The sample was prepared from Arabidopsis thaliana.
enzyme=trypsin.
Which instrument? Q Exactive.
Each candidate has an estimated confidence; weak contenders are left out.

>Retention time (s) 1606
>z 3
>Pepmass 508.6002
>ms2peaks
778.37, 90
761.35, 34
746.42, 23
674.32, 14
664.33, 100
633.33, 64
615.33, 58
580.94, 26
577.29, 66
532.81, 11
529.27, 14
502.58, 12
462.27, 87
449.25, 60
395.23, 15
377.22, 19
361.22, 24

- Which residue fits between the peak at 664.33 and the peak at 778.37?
  The spacing comes out at 114.04. That corresponds to asparagine (N), residue mass 114.04.

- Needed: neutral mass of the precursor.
  In daltons, 1522.779, from (m/z − 1.00728) × 3.

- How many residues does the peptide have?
  It has 14 residues.

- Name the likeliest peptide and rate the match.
  1. THPIPSLNSDTSVR: 99%

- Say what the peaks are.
  y3	361.22
internal PIPS	395.23
b4	449.25
y4	462.27
y10-18(2+)	529.27
y5	577.29
b6-18	615.33
b6	633.33
y6	664.33
b7	746.42
y7-17	761.35
y7	778.37